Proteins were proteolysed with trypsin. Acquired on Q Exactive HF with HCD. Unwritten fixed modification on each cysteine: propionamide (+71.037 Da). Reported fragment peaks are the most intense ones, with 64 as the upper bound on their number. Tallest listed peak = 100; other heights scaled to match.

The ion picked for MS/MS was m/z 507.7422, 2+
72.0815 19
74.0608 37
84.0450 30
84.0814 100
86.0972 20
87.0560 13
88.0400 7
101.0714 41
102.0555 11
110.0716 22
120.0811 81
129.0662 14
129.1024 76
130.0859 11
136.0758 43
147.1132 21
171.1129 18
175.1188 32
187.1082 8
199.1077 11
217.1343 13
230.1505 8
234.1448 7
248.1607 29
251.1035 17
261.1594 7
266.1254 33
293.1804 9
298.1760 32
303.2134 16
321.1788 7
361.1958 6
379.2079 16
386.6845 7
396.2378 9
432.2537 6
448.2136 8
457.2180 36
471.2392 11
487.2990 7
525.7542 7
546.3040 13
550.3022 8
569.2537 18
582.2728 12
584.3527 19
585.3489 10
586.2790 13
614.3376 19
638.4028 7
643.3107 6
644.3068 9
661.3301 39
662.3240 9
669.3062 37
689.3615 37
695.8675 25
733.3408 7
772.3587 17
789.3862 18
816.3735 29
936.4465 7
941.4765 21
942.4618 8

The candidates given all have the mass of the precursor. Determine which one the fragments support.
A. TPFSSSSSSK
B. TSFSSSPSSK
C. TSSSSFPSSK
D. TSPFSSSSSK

Selected: A, TPFSSSSSSK. Totals of matched b and y ions: 8 for A, 4 for B, 4 for C and 5 for D.

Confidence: secure
Ion assignments:
a1: 74.0608
imm K-NH3: 84.0814
imm F: 120.0811
y1-H2O: 129.1024
y1-NH3: 130.0859
y1: 147.1132
a2: 171.1129
b2: 199.1077
y2: 234.1448
y3: 321.1788
y9-H2O²⁺: 448.2136
y9²⁺: 457.2180
y6: 582.2728
y7: 669.3062
y8: 816.3735